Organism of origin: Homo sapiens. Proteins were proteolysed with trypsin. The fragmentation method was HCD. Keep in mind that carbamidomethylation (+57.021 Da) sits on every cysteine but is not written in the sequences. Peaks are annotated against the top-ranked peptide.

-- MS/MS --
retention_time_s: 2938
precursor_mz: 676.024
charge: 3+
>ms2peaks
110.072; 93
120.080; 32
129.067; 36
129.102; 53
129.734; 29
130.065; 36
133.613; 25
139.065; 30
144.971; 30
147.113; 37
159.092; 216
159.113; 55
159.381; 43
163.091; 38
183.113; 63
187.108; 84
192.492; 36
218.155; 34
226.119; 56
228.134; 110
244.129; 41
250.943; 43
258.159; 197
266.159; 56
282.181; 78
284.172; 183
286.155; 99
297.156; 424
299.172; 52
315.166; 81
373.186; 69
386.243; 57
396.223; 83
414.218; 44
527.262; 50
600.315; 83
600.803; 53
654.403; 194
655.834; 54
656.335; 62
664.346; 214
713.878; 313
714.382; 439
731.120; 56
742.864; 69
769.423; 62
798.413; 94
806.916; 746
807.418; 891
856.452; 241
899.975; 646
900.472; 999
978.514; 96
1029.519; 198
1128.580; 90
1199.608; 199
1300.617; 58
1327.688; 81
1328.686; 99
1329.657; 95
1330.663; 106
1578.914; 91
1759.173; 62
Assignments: 147.113 -> y1 +K, 284.172 -> y2 +H, 654.403 -> y5 +RTL, 769.423 -> y6 +D, 900.472 -> y7 +M, 1029.519 -> y8 +E, 1128.580 -> y9 +V, 1199.608 -> y10 +A, 1327.688 -> y11 +Q, 664.346 -> y11++, 713.878 -> y12++ +V, 806.916 -> y13++ +W, 856.452 -> y14++ +V, 899.975 -> y15++ +S, 129.067 -> b2 +AG, 228.134 -> b3 +V, 315.166 -> b4 +S, 600.315 -> b6 +VW, 129.102 -> y1-H2O, 266.159 -> y2-H2O, 655.834 -> y11-NH3++, 798.413 -> y13-NH3++, 297.156 -> b4-H2O, 396.223 -> b5-H2O, 159.113 -> VS-CO internal, 187.108 -> VS internal, 226.119 -> GVS-H2O internal, 244.129 -> GVS internal, 258.159 -> VW-CO internal, 286.155 -> VW internal, 299.172 -> VQA internal, 373.186 -> SVW internal, 110.072 -> Imm-H, 159.092 -> Imm-W, 656.335 -> y11-NH3++ iso1, 714.382 -> y12++ iso1, 807.418 -> y13++ iso1, 1328.686 -> y11 iso1
Peptide: AGVSVWVQAVEMDRTLHK (99%)
PTMs: none
Molecular formula: C89H144N26O26S
Theoretical neutral mass: 2025.0466 Da
Cleavages seen: 14 of 17
Taxon: Homo sapiens